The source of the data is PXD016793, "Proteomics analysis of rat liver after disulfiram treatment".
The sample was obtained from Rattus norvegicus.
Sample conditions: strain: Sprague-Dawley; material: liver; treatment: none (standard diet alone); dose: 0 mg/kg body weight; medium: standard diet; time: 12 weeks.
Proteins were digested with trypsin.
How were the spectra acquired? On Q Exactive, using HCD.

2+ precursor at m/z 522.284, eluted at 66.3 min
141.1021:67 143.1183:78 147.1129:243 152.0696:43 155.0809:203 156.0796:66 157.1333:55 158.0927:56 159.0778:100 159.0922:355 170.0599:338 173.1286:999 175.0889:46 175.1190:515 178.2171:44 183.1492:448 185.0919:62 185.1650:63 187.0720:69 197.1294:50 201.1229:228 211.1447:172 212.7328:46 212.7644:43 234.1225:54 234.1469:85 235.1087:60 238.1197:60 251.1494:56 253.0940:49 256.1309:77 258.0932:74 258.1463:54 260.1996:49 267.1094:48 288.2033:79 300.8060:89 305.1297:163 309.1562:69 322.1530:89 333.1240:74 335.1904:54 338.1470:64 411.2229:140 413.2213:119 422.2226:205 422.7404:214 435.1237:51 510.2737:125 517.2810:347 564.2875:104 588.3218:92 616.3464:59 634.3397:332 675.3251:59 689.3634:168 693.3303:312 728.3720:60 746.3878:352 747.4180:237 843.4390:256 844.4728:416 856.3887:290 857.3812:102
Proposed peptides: {"SLPGTAPC(cam)LK": 0.99}
Modified residues: carbamidomethylation on C8
Formula: C45H78N12O14S
Monoisotopic mass: 1042.5481 Da
Bond coverage: 7 of 9
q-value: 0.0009
Order not fixed by the main ion series: S1-L2, P7-C8
Explained peaks: {"147.11": "y1", "260.20": "y2", "517.28": "y4", "588.32": "y5", "689.36": "y6", "746.39": "y7", "843.44": "y8", "422.22": "y8++", "201.12": "b2", "728.37": "y7-H2O", "413.22": "y8-H2O++", "173.13": "a2", "238.12": "PGT-H2O internal", "256.13": "PGT internal"}